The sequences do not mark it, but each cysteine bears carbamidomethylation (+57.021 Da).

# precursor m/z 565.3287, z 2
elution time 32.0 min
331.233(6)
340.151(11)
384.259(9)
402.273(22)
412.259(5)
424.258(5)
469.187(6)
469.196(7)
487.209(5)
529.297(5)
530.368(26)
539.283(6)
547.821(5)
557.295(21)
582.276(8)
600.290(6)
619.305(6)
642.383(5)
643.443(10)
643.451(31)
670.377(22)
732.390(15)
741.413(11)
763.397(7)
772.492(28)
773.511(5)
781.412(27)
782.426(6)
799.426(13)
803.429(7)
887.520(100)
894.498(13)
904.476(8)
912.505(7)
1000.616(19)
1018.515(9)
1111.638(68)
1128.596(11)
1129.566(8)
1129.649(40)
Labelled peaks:
y3	331.233
y4	402.273
y5	530.368
y6	643.451
y7	772.492
y8	887.520
y9	1000.616
b4	487.209
b5	600.290
b7	799.426
b8	912.505
y4-H2O	384.259
b3-H2O	340.151
b4-H2O	469.196
b5-H2O	582.276
b7-H2O	781.412
b8-H2O	894.498
prec	1129.649
Top candidate: EIDELKALAK, firm, 99%
Matched intensity: 60%; Observed mass: 1128.643 Da

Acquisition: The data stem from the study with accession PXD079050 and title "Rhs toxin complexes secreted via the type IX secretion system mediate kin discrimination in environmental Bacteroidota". Taxonomy: Chryseobacterium nematophagum. The sample: material: culture supernatant (secreted proteins); time: overnight culture; extract: TCA precipitation. Protein digestion was performed with trypsin. Run on timsTOF HT.